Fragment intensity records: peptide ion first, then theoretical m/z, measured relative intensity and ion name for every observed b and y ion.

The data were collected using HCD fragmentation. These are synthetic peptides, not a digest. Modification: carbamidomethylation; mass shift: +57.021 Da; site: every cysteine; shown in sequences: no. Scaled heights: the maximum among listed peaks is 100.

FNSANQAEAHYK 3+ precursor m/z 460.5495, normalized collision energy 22
	147.113 ... 2 <y(1)>
	259.640 ... 1 <y(4)^2>
	262.119 ... 23 <b(2)>
	310.176 ... 6 <y(2)>
	324.161 ... 1 <y(5)^2>
	349.151 ... 3 <b(3)>
	359.680 ... 3 <y(6)^2>
	420.188 ... 1 <b(4)>
	423.709 ... 1 <y(7)^2>
	447.235 ... 3 <y(3)>
	480.730 ... 15 <y(8)^2>
	516.249 ... 14 <y(9)^2>
	518.272 ... 9 <y(4)>
	534.231 ... 4 <b(5)>
	535.736 ... 1 <b(10)^2>
	559.765 ... 100 <y(10)^2>
	616.786 ... 51 <y(11)^2>
	647.315 ... 22 <y(5)>
	662.289 ... 6 <b(6)>
	718.352 ... 16 <y(6)>
	733.326 ... 1 <b(7)>
	846.410 ... 3 <y(7)>
	960.453 ... 3 <y(8)>

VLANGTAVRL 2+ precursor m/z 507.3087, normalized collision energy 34
	132.102 ... 1 <y(1)>
	213.160 ... 43 <b(2)>
	284.197 ... 5 <b(3)>
	288.203 ... 4 <y(2)>
	365.714 ... 1 <y(7)^2>
	387.271 ... 4 <y(3)>
	458.309 ... 12 <y(4)>
	559.356 ... 7 <y(5)>
	616.378 ... 27 <y(6)>
	730.421 ... 39 <y(7)>
	801.458 ... 100 <y(8)>
	914.542 ... 11 <y(9)>

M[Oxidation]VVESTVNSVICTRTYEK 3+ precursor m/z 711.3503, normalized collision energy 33
	147.113 ... 42 <y(1)>
	247.111 ... 31 <b(2)>
	346.180 ... 32 <b(3)>
	535.769 ... 10 <y(8)^2>
	540.266 ... 10 <y(4)>
	696.367 ... 16 <y(5)>
	735.375 ... 17 <y(12)^2>
	785.898 ... 13 <y(13)^2>
	797.415 ... 13 <y(6)>
	829.414 ... 17 <y(14)^2>
	893.936 ... 17 <y(15)^2>
	928.948 ... 15 <b(16)^2>
	943.470 ... 29 <y(16)^2>
	957.446 ... 40 <y(7)>
	1070.530 ... 100 <y(8)>
	1169.598 ... 27 <y(9)>
	1256.630 ... 32 <y(10)>
	1370.673 ... 53 <y(11)>

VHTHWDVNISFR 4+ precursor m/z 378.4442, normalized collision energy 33
	161.597 ... 2 <y(2)^2>
	175.119 ... 50 <y(1)>
	205.113 ... 2 <y(3)^2>
	237.135 ... 22 <b(2)>
	322.187 ... 79 <y(2)>
	331.164 ... 3 <b(5)^2>
	338.182 ... 5 <b(3)>
	388.677 ... 84 <b(6)^2>
	409.219 ... 100 <y(3)>
	438.212 ... 13 <b(7)^2>
	475.241 ... 11 <b(4)>
	495.233 ... 12 <b(8)^2>
	522.303 ... 5 <y(4)>
	661.320 ... 4 <b(5)>
	776.347 ... 25 <b(6)>
	875.416 ... 8 <b(7)>
	989.459 ... 5 <b(8)>

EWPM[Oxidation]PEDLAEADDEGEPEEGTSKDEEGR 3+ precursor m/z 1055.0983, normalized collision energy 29
	175.119 ... 3 <y(1)>
	181.095 ... 7 <y(3)^2>
	232.140 ... 8 <y(2)>
	316.129 ... 8 <b(2)>
	361.183 ... 4 <y(3)>
	489.728 ... 5 <y(9)^2>
	490.226 ... 9 <y(4)>
	554.249 ... 6 <y(10)^2>
	605.253 ... 9 <y(5)>
	667.297 ... 54 <y(12)^2>
	733.348 ... 4 <y(6)>
	760.329 ... 4 <y(14)^2>
	820.380 ... 5 <y(7)>
	824.850 ... 7 <y(15)^2>
	882.364 ... 6 <y(16)^2>
	939.877 ... 3 <y(17)^2>
	975.396 ... 9 <y(18)^2>
	978.449 ... 14 <y(9)>
	1039.917 ... 9 <y(19)^2>
	1075.436 ... 17 <y(20)^2>
	1085.461 ... 6 <b(9)>
	1107.491 ... 7 <y(10)>
	1131.978 ... 9 <y(21)^2>
	1189.491 ... 13 <y(22)^2>
	1254.012 ... 3 <y(23)^2>
	1302.539 ... 100 <y(24)^2>
	1333.587 ... 35 <y(12)>
	1424.583 ... 13 <y(26)^2>
	1515.594 ... 6 <b(13)>
	1519.651 ... 5 <y(14)>

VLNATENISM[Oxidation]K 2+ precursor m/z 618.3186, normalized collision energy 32
	147.113 ... 59 <y(1)>
	213.160 ... 97 <b(2)>
	294.148 ... 20 <y(2)>
	327.203 ... 38 <b(3)>
	381.180 ... 56 <y(3)>
	398.240 ... 26 <b(4)>
	494.264 ... 17 <y(4)>
	737.350 ... 28 <y(6)>
	838.398 ... 69 <y(7)>
	909.435 ... 82 <y(8)>
	1023.478 ... 100 <y(9)>